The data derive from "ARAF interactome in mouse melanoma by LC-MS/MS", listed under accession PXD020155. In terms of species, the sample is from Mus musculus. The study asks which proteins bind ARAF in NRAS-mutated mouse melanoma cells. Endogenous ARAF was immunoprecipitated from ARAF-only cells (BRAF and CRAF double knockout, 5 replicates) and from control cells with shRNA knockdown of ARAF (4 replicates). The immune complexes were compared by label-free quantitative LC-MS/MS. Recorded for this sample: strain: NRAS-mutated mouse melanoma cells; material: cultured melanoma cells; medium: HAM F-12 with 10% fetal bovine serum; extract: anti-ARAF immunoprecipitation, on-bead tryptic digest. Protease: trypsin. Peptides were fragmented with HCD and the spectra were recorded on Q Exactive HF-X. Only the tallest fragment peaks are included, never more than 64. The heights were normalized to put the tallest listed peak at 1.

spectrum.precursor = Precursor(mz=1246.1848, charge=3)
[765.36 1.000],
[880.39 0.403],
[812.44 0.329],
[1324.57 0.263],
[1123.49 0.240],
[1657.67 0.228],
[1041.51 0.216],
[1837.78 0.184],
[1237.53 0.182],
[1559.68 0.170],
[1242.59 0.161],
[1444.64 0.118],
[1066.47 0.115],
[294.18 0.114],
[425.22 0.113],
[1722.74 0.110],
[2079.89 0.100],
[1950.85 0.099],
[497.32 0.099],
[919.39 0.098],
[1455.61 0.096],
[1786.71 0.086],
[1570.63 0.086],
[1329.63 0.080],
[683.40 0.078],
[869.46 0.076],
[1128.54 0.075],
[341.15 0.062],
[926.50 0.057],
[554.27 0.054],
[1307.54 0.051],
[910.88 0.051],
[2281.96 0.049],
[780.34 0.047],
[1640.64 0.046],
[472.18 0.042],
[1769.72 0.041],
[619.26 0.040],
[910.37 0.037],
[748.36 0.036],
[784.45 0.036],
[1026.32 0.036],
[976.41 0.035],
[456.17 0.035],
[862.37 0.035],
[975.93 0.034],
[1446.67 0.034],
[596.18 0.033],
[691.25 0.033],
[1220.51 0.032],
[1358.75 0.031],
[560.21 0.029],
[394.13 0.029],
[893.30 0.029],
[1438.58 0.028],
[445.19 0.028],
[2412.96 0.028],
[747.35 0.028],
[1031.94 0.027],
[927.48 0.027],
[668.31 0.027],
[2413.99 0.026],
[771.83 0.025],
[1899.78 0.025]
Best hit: VLQRWEGGDSNSDDYDLESDMSNGWDPNEMFK
Chance of being right: 99%
Elemental formula: C158H226N42O60S2
Calculated monoisotopic mass: 3735.5366 Da
Precursor error: -1.1 ppm
Matched intensity: 93%
Bond coverage: 27 of 31
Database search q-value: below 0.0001
From protein: Ataxin-2-like protein (Atxn2l, Q7TQH0)
Protein positions: 225-256
Protein's organism: Mus musculus
Precursor neutral mass: 3735.533 Da
Order not fixed by the main ion series: V1-R4, F31-K32
Ions assigned:
y2: 294.18
internal PNE: 341.15
internal DDY: 394.13
y3: 425.22
internal DLES: 445.19
internal DPNE: 456.17
b4: 497.32
y4: 554.27
internal PNEMF: 619.26
y5: 668.31
b5: 683.40
y6-H2O: 747.35
y6: 765.36
b14-NH3++: 771.83
b14++: 780.34
a6: 784.45
b6: 812.44
y7-H2O: 862.37
b7: 869.46
y7: 880.39
b16-H2O++: 910.37
b16-NH3++: 910.88
b16++: 919.39
b8: 926.50
b17++: 975.93
b18-NH3++: 1031.94
b9: 1041.51
y8: 1066.47
y9: 1123.49
b10: 1128.54
y10-NH3: 1220.51
y10: 1237.53
b11: 1242.59
b23++: 1307.54
y11: 1324.57
b12: 1329.63
y12-NH3: 1438.58
b13: 1444.64
y12: 1455.61
b14: 1559.68
y13: 1570.63
y14-NH3: 1640.64
y14: 1657.67
b15: 1722.74
y15: 1786.71
b16: 1837.78
y16: 1899.78
b17: 1950.85
b18: 2079.89
b20: 2281.96